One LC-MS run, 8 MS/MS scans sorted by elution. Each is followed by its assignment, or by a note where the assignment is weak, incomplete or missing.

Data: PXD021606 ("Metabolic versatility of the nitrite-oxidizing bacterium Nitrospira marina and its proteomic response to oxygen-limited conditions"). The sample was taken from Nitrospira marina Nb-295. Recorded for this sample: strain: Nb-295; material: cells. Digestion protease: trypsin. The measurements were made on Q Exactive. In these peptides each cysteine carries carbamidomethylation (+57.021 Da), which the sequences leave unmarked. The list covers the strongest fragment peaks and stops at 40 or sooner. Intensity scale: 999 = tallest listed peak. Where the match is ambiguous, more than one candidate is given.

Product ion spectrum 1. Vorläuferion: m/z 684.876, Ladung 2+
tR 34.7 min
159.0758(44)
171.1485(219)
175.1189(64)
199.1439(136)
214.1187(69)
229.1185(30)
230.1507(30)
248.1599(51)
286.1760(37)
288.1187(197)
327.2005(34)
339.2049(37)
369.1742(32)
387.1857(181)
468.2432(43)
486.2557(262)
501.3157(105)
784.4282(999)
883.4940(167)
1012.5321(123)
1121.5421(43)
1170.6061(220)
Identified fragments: 175.1189 (y1 +R) | 501.3157 (y4 +PTK) | 784.4282 (y7 +PGE) | 883.4940 (y8 +V) | 1012.5321 (y9 +E) | 1170.6061 (y11 +SA) | 199.1439 (b2 +VV) | 286.1760 (b3 +S) | 486.2557 (b5 +AE) | 339.2049 (b4-H2O) | 468.2432 (b5-H2O) | 171.1485 (a2) | 159.0758 (SA internal) | 229.1185 (EV internal) | 230.1507 (TK internal) | 288.1187 (SAE internal) | 327.2005 (PTK internal) | 387.1857 (VSAE internal)
Sequences that fit:
- VVSAEVPGEPTKR [very high, 99%]
Chemical formula: C59H101N17O20 | Monoisotopic mass: 1367.7409 Da | Share of listed intensity explained: 94% | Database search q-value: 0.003 | Source protein: NADH-quinone oxidoreductase subunit I (nuoI, A0A0K2G8Q5) | Location: 83-95 | Observed mass: 1367.737 Da

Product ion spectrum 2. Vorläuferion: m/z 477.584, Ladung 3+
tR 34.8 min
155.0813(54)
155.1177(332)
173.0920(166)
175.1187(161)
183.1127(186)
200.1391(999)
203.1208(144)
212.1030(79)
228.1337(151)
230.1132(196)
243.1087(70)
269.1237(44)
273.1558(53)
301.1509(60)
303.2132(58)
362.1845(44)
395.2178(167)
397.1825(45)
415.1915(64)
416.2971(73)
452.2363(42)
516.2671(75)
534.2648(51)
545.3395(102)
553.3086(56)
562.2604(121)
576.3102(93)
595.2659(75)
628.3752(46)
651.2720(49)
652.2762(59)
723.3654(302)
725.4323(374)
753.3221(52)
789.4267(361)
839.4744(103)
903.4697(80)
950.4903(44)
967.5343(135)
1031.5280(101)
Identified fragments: 175.1187 (y1 +R) | 303.2132 (y2 +K) | 416.2971 (y3 +I) | 545.3395 (y4 +E) | 789.4267 (y6 +PM[Oxidation]) | 395.2178 (y6²⁺) | 903.4697 (y7 +N) | 452.2363 (y7²⁺) | 1031.5280 (y9 +GA) | 516.2671 (y9²⁺) | 228.1337 (b2 +NI) | 628.3752 (y5-CH4SO) | 725.4323 (y6-CH4SO) | 839.4744 (y7-CH4SO) | 967.5343 (y9-CH4SO) | 200.1391 (a2) | 155.0813 (TA-H2O internal) | 173.0920 (TA internal) | 212.1030 (NP internal) | 230.1132 (TAG internal) | 243.1087 (GAN internal) | 301.1509 (TAGA internal)
Sequences that fit:
- NITAGANPM[Oxidation]EIKR [very high, 99%]
Chemical formula: C59H103N19O20S | Monoisotopic mass: 1429.7347 Da | Share of listed intensity explained: 67% | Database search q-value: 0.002 | Source protein: Chaperonin GroEL (groEL, A0A0K2G9S5) | Location: 105-117 | Observed mass: 1429.730 Da

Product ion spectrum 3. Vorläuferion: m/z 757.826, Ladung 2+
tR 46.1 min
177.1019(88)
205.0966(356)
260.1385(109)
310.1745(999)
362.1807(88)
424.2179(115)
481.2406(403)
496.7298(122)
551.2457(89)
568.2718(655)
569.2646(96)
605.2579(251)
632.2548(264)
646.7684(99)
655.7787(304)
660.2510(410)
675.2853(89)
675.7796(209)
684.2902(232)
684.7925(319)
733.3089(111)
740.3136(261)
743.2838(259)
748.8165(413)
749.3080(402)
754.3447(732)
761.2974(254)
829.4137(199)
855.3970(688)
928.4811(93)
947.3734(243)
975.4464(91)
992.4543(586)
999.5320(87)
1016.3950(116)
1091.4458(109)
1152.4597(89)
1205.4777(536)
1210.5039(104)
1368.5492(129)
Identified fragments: 310.1745 (y2 +YK) | 424.2179 (y3 +N) | 481.2406 (y4 +G) | 568.2718 (y5 +S) | 754.3447 (y6 +W) | 855.3970 (y7 +T) | 992.4543 (y8 +H) | 496.7298 (y8²⁺) | 605.2579 (y10²⁺ +GC) | 655.7787 (y11²⁺ +T) | 684.2902 (y12²⁺ +G) | 205.0966 (b2 +FG) | 660.2510 (b6) | 761.2974 (b7 +T) | 947.3734 (b8 +W) | 1091.4458 (b10 +SG) | 1205.4777 (b11 +N) | 1368.5492 (b12 +Y) | 551.2457 (y5-NH3) | 646.7684 (y11-H2O²⁺) | 675.2853 (y12-H2O²⁺) | 743.2838 (b7-H2O) | 1016.3950 (b9-H2O) | 177.1019 (a2) | 632.2548 (a6) | 733.3089 (a7) | 748.8165 (p-H2O²⁺) | 749.3080 (p-NH3²⁺) | 684.7925 (y12²⁺+i)
Sequences that fit:
- FGTGCHTWSGNYK [very high, 99%]
Chemical formula: C67H91N19O20S | Monoisotopic mass: 1513.6408 Da | Share of listed intensity explained: 87% | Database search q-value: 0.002 | Observed mass: 1513.637 Da

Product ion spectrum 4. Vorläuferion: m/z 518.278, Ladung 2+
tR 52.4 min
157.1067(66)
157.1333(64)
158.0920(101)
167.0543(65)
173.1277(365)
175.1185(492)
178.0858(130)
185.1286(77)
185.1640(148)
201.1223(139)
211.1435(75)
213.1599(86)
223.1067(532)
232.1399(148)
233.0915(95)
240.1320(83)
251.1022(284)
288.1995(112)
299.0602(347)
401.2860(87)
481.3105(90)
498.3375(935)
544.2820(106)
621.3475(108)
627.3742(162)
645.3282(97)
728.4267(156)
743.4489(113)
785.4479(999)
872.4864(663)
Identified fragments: 175.1185 (y1 +R) | 288.1995 (y2 +L) | 401.2860 (y3 +L) | 498.3375 (y4 +P) | 627.3742 (y5 +E) | 728.4267 (y6 +T) | 785.4479 (y7 +G) | 872.4864 (y8 +S) | 251.1022 (b2 +YS) | 157.1067 (y1-H2O) | 158.0920 (y1-NH3) | 481.3105 (y4-NH3) | 233.0915 (b2-H2O) | 223.1067 (a2) | 211.1435 (PL internal)
Sequences that fit:
- YSGTEPLLR [very high, 99%]
Chemical formula: C46H74N12O15 | Monoisotopic mass: 1034.5397 Da | Share of listed intensity explained: 70% | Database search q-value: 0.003 | Source protein: Phosphoglucosamine mutase (glmM, A0A0K2GC66) | Location: 422-430 | Observed mass: 1034.541 Da

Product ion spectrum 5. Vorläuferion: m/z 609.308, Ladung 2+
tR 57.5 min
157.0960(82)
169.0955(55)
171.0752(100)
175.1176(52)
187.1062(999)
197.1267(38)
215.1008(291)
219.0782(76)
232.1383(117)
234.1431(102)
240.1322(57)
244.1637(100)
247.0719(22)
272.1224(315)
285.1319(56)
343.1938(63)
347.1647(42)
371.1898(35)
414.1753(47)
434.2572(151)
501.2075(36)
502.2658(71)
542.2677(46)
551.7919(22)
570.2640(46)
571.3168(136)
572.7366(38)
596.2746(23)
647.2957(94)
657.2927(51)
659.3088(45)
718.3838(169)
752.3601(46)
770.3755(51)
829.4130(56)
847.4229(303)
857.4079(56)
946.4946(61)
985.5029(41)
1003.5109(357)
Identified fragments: 234.1431 (y2 +SK) | 434.2572 (y4 +SL) | 571.3168 (y5 +H) | 718.3838 (y6 +F) | 847.4229 (y7 +E) | 946.4946 (y8 +V) | 1003.5109 (y9 +G) | 502.2658 (y9²⁺) | 551.7919 (y10²⁺ +V) | 215.1008 (b2 +DV) | 272.1224 (b3 +G) | 371.1898 (b4 +V) | 647.2957 (b6 +EF) | 829.4130 (y7-H2O) | 985.5029 (y9-H2O) | 187.1062 (a2) | 343.1938 (a4) | 157.0960 (VG internal) | 285.1319 (FH internal) | 414.1753 (EFH internal) | 501.2075 (EFHS internal)
Sequences that fit:
- DVGVEFHSLSK [high, 90%]
Chemical formula: C54H84N14O18 | Monoisotopic mass: 1216.6088 Da | Share of listed intensity explained: 77% | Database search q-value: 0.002 | Observed mass: 1216.601 Da

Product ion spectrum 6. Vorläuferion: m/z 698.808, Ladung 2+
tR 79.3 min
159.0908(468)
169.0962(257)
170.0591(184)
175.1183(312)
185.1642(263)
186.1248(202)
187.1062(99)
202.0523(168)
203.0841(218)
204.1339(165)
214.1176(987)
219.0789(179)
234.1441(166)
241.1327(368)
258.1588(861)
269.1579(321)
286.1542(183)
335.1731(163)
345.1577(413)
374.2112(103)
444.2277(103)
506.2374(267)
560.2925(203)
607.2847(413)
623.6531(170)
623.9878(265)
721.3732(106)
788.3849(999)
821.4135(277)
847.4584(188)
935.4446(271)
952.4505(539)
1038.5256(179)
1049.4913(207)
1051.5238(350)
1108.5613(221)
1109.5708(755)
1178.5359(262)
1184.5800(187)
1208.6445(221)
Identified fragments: 175.1183 (y1 +R) | 374.2112 (y4 +AGA) | 560.2925 (y5 +W) | 788.3849 (y7 +PM) | 935.4446 (y8 +F) | 1049.4913 (y9 +N) | 1178.5359 (y10 +E) | 219.0789 (b2 +AM[Oxidation]) | 159.0908 (imm W)
Sequences that fit:
- AM[Oxidation]ENFPMWAGAR [very high, 99%]
Chemical formula: C61H89N17O17S2 | Monoisotopic mass: 1395.6064 Da | Share of listed intensity explained: 24% | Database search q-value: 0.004 | Observed mass: 1395.601 Da

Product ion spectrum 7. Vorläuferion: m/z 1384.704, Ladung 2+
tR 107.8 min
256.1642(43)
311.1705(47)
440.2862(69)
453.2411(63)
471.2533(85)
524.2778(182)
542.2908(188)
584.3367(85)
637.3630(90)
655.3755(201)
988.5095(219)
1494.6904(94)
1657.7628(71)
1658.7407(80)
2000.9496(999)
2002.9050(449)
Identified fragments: 988.5095 (y10) | 1494.6904 (y15) | 1657.7628 (y16 +Y) | 2000.9496 (y19 +PFV) | 584.3367 (b6) | 655.3755 (b7 +A) | 637.3630 (b7-H2O) | 256.1642 (AAI internal)
Sequences that fit:
- LAISQAAIPFVYGNYGDQNGVASGLSR [low, 60%]
Observed mass: 2767.393 Da

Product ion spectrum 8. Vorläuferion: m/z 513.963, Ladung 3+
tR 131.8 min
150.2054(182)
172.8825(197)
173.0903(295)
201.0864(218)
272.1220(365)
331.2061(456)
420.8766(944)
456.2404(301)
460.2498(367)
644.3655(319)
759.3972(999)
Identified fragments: 331.2061 (y3 +GVR) | 460.2498 (y4 +E) | 201.0864 (b2 +AE) | 272.1220 (b3 +A) | 456.2404 (b5 +AL) | 173.0903 (a2)
Sequences that fit:
- AEAALLLIDAVEGVR [high, 90%]
Chemical formula: C68H118N18O22 | Monoisotopic mass: 1538.8668 Da | Share of listed intensity explained: 43% | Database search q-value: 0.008 | Source protein: sulfate adenylyltransferase (NSPZN2_10893, A0ABM8QM90) | Location: 113-127 | Observed mass: 1538.867 Da